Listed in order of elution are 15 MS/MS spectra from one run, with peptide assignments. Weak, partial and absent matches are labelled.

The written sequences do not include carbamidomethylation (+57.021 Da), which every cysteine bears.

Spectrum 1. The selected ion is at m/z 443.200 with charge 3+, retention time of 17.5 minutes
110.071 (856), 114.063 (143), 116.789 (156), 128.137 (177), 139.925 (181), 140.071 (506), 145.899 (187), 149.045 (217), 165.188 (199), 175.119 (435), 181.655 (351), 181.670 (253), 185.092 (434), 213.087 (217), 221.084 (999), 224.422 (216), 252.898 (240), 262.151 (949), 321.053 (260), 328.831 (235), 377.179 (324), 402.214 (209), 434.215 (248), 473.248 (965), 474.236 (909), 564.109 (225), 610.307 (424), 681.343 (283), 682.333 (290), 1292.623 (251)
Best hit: ETETN(deam)AAHPNSR
Match confidence: low
Other candidates: ETETNAAHPN(deam)SR, very low
Assigned peaks, assuming the first: 473.248: y4, 262.151: y2, 110.071: Imm-H, 175.119: y1, 610.307: y5, 681.343: y6, 213.087: b2-H2O

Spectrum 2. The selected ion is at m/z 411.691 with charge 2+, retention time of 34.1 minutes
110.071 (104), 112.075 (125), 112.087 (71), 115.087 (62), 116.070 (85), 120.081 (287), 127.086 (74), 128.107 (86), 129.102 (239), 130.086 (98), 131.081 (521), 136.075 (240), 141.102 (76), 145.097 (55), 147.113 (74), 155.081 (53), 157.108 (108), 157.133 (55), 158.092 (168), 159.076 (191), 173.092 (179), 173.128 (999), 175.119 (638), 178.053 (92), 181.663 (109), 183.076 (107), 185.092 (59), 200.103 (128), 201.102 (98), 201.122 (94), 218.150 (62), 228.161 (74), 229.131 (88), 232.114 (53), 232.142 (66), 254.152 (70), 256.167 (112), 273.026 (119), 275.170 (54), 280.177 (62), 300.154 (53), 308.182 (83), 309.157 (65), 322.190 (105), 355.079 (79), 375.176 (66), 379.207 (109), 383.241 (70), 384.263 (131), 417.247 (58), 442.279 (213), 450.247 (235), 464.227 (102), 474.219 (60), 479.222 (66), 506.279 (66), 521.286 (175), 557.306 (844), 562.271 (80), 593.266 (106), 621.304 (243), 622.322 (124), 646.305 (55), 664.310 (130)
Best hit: SAAEAW(diox)R
Match confidence: fairly high
Modifications: dioxidation on W6
Monoisotopic mass: 821.3668 Da
Cleavages seen: 4 of 6
Residues whose order the peaks leave open: S1-A2, A5-W6
Assigned peaks: 175.119: y1, 131.081: a2, 159.076: b2, 158.092: y1-NH3, 664.310: y5, 157.108: y1-H2O, 593.266: y4, 464.227: y3, 112.087: Imm-R-NH3, 375.176: y2-H2O, 646.305: y5-H2O

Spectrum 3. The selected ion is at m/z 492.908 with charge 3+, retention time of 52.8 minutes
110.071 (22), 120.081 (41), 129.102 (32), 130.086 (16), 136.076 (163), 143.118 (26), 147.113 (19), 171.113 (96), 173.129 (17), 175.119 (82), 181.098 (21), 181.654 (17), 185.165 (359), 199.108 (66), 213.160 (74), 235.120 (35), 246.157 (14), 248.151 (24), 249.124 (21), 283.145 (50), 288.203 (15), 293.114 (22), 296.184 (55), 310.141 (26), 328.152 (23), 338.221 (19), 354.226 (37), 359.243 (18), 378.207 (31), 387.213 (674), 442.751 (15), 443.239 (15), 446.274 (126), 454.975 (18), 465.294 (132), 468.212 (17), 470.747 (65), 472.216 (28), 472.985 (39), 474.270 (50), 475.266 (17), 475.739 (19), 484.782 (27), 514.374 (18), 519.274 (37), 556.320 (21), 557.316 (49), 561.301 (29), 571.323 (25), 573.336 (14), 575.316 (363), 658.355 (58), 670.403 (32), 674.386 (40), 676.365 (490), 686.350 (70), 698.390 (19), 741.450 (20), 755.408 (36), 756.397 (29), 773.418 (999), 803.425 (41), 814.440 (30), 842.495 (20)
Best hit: YFEPHELSAGQAK
Match confidence: fairly high
Modifications: none
Monoisotopic mass: 1475.7045 Da
Cleavages seen: 7 of 12
Residues whose order the peaks leave open: Y1-E3, A9-A12
Assigned peaks: 136.076: Imm-Y, 470.747: y9²⁺, 283.145: a2, 474.270: y5, 803.425: y8, 120.081: Imm-F, 674.386: y7, 519.274: y10²⁺, 129.102: y1-H2O, 561.301: y6, 110.071: Imm-H, 147.113: y1, 130.086: y1-NH3

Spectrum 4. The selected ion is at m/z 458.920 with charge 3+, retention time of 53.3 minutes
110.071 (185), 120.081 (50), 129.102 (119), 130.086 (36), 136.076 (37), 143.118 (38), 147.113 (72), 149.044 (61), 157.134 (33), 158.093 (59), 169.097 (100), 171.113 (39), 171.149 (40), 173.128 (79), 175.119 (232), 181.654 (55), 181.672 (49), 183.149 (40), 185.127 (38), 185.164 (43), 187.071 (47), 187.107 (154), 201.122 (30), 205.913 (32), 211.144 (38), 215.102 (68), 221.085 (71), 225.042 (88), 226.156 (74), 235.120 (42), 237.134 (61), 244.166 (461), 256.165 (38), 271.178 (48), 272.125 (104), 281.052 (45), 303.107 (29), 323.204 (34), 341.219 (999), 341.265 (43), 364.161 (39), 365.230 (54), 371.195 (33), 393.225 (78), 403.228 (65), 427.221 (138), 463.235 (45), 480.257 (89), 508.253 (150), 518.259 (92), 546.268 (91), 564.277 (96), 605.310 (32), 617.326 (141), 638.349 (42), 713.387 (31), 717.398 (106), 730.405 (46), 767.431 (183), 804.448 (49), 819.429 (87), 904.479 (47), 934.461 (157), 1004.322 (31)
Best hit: VDGVVHPLTDPPK selected as M+1
Match confidence: high
Modifications: none
Monoisotopic mass: 1372.7351 Da
Cleavages seen: 8 of 12
Residues whose order the peaks leave open: V1-D2, P7-D10
Assigned peaks: 341.219: y3, 244.166: y2, 110.071: Imm-H, 767.431: y7, 187.107: a2, 427.221: PLTD internal, 129.102: y1-H2O, 272.125: b3, 393.225: GVVH internal, 226.156: y2-H2O, 147.113: y1, 215.102: b2, 237.134: VH internal, 904.479: y8, 235.120: HP internal, 183.149: PL-CO internal, 171.113: y3²⁺, 256.165: GVV internal, 211.144: PL internal, 130.086: y1-NH3, 371.195: b4, 605.310: b12-H2O²⁺

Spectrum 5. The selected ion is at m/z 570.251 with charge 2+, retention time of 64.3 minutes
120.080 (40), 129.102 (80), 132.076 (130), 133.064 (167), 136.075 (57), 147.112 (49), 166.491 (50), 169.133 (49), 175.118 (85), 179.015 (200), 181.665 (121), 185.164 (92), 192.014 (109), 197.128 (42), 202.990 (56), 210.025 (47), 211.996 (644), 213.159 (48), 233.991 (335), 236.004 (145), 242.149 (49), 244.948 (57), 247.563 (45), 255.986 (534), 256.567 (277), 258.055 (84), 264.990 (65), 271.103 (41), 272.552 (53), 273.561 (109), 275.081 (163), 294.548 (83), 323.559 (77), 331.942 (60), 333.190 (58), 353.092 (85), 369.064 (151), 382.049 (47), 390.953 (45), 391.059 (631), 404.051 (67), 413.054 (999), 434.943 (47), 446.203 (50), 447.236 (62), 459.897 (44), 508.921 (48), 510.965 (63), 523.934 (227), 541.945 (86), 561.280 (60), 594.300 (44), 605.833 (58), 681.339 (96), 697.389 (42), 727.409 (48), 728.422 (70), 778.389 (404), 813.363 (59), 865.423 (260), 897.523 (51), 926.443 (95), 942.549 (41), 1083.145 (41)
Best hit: NCSPSFNWK
Match confidence: high
Modifications: only the fixed ones
Monoisotopic mass: 1138.4866 Da
Cleavages seen: 7 of 8
Residues whose order the peaks leave open: N1-C2
Assigned peaks: 778.389: y6, 865.423: y7, 275.081: b2, 681.339: y5, 258.055: b2-NH3, 129.102: y1-H2O, 447.236: y3, 333.190: y2, 147.112: y1, 594.300: y4, 120.080: Imm-F

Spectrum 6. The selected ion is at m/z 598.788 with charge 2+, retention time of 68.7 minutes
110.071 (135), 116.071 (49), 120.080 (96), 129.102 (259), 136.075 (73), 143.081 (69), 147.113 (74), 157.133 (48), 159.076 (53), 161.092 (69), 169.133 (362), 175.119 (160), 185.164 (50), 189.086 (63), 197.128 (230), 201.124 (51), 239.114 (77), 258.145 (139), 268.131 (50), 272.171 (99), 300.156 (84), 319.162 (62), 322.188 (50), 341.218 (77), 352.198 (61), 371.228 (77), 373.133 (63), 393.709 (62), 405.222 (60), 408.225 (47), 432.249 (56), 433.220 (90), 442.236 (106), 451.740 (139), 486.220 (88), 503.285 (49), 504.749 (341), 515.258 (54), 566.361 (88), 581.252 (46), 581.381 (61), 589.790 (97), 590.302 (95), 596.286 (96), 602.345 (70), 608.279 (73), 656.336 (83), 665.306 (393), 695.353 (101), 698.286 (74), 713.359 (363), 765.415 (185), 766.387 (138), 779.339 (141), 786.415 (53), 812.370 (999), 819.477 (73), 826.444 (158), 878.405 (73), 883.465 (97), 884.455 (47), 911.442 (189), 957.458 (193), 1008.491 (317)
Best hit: STPVFGW(kyn)QDR
Match confidence: fairly high
Modifications: oxidation to kynurenine on W7
Monoisotopic mass: 1195.5622 Da
Cleavages seen: 6 of 9
Residues whose order the peaks leave open: S1-T2, W7-D9
Assigned peaks: 812.370: y6, 665.306: y5, 504.749: y8²⁺, 1008.491: y8, 911.442: y7, 175.119: y1, 258.145: a3, 589.790: p-H2O²⁺, 120.080: Imm-F, 608.279: y4, 161.092: a2, 189.086: b2, 268.131: b3-H2O

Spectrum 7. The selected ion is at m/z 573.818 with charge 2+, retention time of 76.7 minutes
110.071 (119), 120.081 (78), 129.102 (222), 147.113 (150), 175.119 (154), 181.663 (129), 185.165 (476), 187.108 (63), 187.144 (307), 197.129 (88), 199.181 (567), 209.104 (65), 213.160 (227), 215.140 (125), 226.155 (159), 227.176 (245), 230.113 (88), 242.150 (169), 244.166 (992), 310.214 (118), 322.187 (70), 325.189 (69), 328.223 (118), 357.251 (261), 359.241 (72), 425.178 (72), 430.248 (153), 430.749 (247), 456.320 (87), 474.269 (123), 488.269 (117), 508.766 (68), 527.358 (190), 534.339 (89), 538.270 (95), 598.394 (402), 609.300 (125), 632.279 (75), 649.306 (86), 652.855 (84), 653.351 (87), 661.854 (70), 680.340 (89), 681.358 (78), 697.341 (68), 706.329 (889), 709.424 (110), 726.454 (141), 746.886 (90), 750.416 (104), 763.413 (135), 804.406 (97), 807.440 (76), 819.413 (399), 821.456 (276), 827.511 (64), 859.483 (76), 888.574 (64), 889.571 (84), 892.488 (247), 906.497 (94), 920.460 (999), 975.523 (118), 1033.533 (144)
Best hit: LLTLGW(diox)QQR
Match confidence: fairly high
Modifications: dioxidation on W6
Monoisotopic mass: 1145.6193 Da
Cleavages seen: 5 of 8
Residues whose order the peaks leave open: W6-Q8
Assigned peaks: 920.460: y7, 706.329: y5, 199.181: a2, 819.413: y6, 227.176: b2, 175.119: y1, 310.214: b3-H2O, 328.223: b3, 649.306: y4, 632.279: y4-NH3, 508.766: y8-NH3²⁺

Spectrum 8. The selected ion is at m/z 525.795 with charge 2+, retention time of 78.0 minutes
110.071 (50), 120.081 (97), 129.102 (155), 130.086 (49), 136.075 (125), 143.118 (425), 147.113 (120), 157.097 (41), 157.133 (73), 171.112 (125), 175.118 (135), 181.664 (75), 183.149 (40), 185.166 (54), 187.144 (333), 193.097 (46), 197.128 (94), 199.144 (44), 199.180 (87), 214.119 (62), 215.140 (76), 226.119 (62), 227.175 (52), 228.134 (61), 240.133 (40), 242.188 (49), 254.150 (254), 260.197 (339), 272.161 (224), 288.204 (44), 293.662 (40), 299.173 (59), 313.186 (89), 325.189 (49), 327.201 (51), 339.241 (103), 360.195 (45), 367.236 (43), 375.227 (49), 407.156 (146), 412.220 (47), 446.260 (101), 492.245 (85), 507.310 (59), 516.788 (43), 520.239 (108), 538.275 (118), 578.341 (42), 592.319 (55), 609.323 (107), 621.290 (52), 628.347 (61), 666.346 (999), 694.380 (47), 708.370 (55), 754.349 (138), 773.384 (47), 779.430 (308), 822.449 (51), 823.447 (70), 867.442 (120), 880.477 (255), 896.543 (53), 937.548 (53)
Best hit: GLTLGYADIK
Match confidence: high
Modifications: none
Monoisotopic mass: 1049.5757 Da
Cleavages seen: 8 of 9
Residues whose order the peaks leave open: G1-L2
Assigned peaks: 666.346: y6, 143.118: a2, 260.197: y2, 187.144: LT-CO internal, 779.430: y7, 880.477: y8, 254.150: b3-H2O, 272.161: b3, 129.102: y1-H2O, 407.156: GYAD internal, 171.112: b2, 136.075: Imm-Y, 147.113: y1, 609.323: y5, 446.260: y4, 197.128: LT-H2O internal, 215.140: LT internal, 242.188: y2-H2O, 130.086: y1-NH3, 375.227: y3, 773.384: b8-H2O, 516.788: p-H2O²⁺, 367.236: b4-H2O

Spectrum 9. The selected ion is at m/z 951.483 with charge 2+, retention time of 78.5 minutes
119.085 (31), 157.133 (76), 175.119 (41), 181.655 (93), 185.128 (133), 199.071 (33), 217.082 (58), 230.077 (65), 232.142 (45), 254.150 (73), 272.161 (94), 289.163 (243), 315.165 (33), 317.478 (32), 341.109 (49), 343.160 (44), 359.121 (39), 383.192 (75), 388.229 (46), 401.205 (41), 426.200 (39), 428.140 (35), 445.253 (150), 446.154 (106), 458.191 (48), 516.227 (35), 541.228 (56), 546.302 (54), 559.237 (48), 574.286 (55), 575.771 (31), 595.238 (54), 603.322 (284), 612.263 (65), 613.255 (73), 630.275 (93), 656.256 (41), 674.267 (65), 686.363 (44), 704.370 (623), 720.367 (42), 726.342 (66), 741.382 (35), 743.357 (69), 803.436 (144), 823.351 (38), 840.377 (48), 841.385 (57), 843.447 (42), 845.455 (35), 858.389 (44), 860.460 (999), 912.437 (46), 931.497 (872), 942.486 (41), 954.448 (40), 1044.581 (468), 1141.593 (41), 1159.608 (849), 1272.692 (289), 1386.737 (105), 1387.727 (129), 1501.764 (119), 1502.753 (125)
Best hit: LASEN(deam)NIDLAGVTGTGVGGR
Match confidence: fairly high
Other candidates: LASENN(deam)IDLAGVTGTGVGGR, very low
Modifications: deamidation on N5
Monoisotopic mass: 1900.9490 Da
Cleavages seen: 18 of 19
Residues whose order the peaks leave open: L1-A2
Assigned peaks, assuming the first: 860.460: y10, 931.497: y11, 1159.608: y13, 704.370: y8, 1044.581: y12, 1272.692: y14, 603.322: y7, 289.163: y3, 445.253: y5, 803.436: y9, 185.128: b2, 1501.764: y16, 446.154: SEN(deam)N internal, 1386.737: y15, 272.161: b3, 630.275: b6, 157.133: a2, 383.192: b4-H2O, 254.150: b3-H2O, 613.255: b6-NH3, 743.357: b7, 230.077: N(deam)N internal, 612.263: b6-H2O, 217.082: SE internal, 546.302: y6, 341.109: EN(deam)N-H2O internal, 840.377: b8-H2O, 458.191: N(deam)NID internal, 388.229: y4, 232.142: y2, 686.363: y8-H2O, 343.160: N(deam)NI internal, 858.389: b8, 401.205: b4, 1141.593: y13-H2O, 175.119: y1, 942.486: p-H2O²⁺, 954.448: b9-NH3, 359.121: EN(deam)N internal, 516.227: b5, 315.165: GVTG internal, 199.071: SE-H2O internal

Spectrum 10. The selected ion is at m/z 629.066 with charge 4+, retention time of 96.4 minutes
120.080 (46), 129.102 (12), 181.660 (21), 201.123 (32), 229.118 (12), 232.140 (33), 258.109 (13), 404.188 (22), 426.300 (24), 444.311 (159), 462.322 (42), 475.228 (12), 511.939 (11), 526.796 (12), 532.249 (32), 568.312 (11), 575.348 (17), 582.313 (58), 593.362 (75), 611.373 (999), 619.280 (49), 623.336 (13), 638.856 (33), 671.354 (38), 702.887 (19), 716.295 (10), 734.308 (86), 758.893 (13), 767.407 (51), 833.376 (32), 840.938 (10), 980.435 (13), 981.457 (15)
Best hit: DKGVALAHVSGQIQEFVDSGAGN(deam)GR
Match confidence: fairly high
Modifications: deamidation on N23
Monoisotopic mass: 2512.2306 Da
Cleavages seen: 11 of 24
Residues whose order the peaks leave open: D1-Q12, G22-N23, G24-R25
Assigned peaks: 734.308: y8, 582.313: b12²⁺, 767.407: b15²⁺, 619.280: y7, 120.080: Imm-F, 638.856: b13²⁺, 232.140: y2, 532.249: y6, 833.376: y9, 404.188: y4, 702.887: b14²⁺, 980.435: y10, 758.893: b15-NH3²⁺, 475.228: y5, 511.939: b15³⁺, 840.938: b16²⁺, 716.295: y8-H2O

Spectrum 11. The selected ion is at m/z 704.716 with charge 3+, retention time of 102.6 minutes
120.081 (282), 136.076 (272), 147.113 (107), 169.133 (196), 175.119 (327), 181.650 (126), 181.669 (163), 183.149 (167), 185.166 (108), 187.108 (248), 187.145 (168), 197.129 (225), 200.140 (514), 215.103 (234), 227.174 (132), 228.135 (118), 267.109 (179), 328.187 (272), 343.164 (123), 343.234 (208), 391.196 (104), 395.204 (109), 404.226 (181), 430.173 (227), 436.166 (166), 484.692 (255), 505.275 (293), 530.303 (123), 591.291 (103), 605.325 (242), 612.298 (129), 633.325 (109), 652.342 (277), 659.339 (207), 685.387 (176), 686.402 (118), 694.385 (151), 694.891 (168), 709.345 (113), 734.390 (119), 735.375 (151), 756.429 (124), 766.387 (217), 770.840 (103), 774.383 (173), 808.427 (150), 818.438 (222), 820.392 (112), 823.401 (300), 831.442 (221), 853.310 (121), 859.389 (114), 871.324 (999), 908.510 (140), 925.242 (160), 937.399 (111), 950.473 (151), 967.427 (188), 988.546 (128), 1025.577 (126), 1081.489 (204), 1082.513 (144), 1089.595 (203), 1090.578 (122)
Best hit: PDSGIAALTPVTGLNVTLTDR selected as M+1
Match confidence: fairly high
Modifications: none
Monoisotopic mass: 2110.1270 Da
Cleavages seen: 7 of 20
Residues whose order the peaks leave open: P1-A7, L8-V11, G13-L14, N15-V16, T17-L18, T19-D20
Assigned peaks: 175.119: y1, 605.325: y5, 818.438: y7, 1089.595: y10, 808.427: b9-H2O, 612.298: b7, 988.546: y9, 391.196: y3

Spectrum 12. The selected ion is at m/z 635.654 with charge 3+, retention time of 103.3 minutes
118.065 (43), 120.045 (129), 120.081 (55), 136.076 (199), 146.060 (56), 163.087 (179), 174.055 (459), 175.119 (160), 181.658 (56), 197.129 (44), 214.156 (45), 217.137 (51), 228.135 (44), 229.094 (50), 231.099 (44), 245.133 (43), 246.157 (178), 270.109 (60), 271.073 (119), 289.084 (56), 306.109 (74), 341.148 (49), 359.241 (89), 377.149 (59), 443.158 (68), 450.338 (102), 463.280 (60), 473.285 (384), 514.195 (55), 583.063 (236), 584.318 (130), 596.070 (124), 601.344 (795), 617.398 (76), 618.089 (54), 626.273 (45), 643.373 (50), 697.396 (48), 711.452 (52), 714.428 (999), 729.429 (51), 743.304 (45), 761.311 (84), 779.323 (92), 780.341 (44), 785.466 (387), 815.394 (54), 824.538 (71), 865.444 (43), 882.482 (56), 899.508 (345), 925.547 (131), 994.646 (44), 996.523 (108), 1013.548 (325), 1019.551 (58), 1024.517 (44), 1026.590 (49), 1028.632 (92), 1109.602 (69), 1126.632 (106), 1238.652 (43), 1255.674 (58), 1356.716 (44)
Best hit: W(kyn)DATATELNNALQNLAR
Match confidence: fairly high
Modifications: oxidation to kynurenine on W1
Monoisotopic mass: 1903.9388 Da
Cleavages seen: 14 of 16
Residues whose order the peaks leave open: W1-D2, T4-A5
Assigned peaks: 714.428: y6, 601.344: y5, 785.466: y7, 473.285: y4, 899.508: y8, 1013.548: y9, 163.087: a1, 246.157: y2, 175.119: y1, 584.318: y5-NH3, 996.523: y9-NH3, 1126.632: y10, 779.323: b7, 359.241: y3, 761.311: b7-H2O, 306.109: b2, 1109.602: y10-NH3, 377.149: b3, 1255.674: y11, 882.482: y8-NH3, 229.094: NN internal, 697.396: y6-NH3, 1356.716: y12, 231.099: TE internal, 228.135: LN internal, 1238.652: y11-NH3

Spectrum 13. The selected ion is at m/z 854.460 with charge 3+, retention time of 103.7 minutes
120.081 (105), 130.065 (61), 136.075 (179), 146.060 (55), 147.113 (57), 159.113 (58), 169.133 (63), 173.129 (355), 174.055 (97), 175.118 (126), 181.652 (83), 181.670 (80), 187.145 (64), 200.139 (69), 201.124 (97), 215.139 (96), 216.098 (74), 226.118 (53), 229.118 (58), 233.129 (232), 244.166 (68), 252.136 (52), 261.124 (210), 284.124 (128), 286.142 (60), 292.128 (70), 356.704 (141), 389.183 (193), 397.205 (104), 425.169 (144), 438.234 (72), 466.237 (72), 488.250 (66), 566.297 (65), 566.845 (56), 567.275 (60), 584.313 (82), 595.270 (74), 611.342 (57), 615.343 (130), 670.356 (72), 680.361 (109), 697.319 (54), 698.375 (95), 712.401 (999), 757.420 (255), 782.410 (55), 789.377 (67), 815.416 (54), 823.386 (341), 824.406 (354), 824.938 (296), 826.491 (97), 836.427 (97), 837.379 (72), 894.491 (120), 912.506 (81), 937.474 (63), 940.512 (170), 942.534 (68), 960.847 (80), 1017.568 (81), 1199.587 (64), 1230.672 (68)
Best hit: LTPGEISLTPPDDLGIDIPPSGVQK selected as M+2
Match confidence: fairly high
Modifications: none
Monoisotopic mass: 2558.3479 Da
Cleavages seen: 8 of 24
Residues whose order the peaks leave open: L1-T2, P3-I6, L8-T9, P10-I16, D17-I18, P20-Q24
Assigned peaks: 712.401: y7, 940.512: y9, 425.169: PPDD internal, 356.704: y7²⁺, 615.343: y6, 284.124: PGE internal, 894.491: b9-H2O, 680.361: b7-H2O, 215.139: b2, 698.375: b7, 912.506: b9, 595.270: PPDDLG internal, 438.234: PPSGV internal, 566.297: PPSGVQ internal, 187.145: a2, 286.142: DLG internal, 611.342: b6, 147.113: y1, 782.410: y23³⁺

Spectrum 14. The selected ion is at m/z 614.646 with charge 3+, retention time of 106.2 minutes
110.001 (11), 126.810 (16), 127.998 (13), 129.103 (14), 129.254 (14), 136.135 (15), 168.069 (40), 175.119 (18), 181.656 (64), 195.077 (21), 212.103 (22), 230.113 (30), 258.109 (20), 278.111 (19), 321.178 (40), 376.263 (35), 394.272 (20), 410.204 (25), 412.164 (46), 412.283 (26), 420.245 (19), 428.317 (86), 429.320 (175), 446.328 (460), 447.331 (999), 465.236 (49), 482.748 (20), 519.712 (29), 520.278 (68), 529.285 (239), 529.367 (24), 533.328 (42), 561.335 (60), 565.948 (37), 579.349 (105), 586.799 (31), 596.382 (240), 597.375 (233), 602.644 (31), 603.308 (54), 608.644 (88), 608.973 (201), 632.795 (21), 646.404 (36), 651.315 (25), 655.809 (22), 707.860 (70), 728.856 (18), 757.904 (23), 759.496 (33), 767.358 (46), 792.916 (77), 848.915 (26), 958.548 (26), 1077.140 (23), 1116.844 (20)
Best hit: QEAVLEDPYILLVSSK + a calcium ion in place of two protons (+37.947 Da) (site open)
Match confidence: medium
Assigned peaks: 608.973: p-NH3³⁺, 608.644: p-H2O³⁺, 792.916: y14²⁺, 707.860: y12²⁺, 533.328: y5, 321.178: y3, 646.404: y6, 759.496: y7, 586.799: y10²⁺, 230.113: a2, 848.915: y15-NH3²⁺, 651.315: y11²⁺, 410.204: b4-H2O, 258.109: b2, 420.245: y4, 129.103: y1-H2O

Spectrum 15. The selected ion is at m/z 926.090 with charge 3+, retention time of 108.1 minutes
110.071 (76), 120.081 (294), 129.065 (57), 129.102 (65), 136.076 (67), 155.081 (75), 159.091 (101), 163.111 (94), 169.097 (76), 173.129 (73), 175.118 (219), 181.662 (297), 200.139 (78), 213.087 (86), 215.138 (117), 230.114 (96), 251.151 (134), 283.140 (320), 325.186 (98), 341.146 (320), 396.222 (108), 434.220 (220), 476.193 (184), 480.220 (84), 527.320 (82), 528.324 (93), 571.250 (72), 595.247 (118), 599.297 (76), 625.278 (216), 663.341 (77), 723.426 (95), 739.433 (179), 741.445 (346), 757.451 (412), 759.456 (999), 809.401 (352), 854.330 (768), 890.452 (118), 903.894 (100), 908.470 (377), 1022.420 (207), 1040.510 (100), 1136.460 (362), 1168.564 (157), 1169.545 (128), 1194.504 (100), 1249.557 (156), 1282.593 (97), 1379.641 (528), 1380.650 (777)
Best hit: HLNDDGSDPANIFPDQMVFLDQMR selected as M+1
Match confidence: high
Modifications: none
Monoisotopic mass: 2774.2428 Da
Cleavages seen: 14 of 23
Residues whose order the peaks leave open: H1-L2, N3-D4, G6-D8, D15-M17, F19-D21, Q22-M23
Assigned peaks: 1380.650: y11 iso1, 854.330: b8, 1379.641: y11, 908.470: y7, 1136.460: b11, 809.401: y6, 341.146: PDQ internal, 283.140: PAN internal, 120.081: Imm-F, 434.220: y3, 175.118: y1, 625.278: b12²⁺, 1022.420: b10, 476.193: b9²⁺, 1249.557: b12, 251.151: b2, 890.452: y7-H2O, 595.247: b5, 396.222: PANI internal, 1282.593: y10, 213.087: DP internal, 480.220: b4, 110.071: Imm-H, 169.097: PA internal

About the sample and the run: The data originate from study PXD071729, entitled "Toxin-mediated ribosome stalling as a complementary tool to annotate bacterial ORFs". This one is from Mycobacterium tuberculosis H37Rv. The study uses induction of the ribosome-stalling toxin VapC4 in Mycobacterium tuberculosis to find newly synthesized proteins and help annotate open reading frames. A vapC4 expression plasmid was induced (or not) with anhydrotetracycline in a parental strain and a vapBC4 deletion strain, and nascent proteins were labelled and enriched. The enzyme used for digestion was trypsin. The instrument was Orbitrap Eclipse.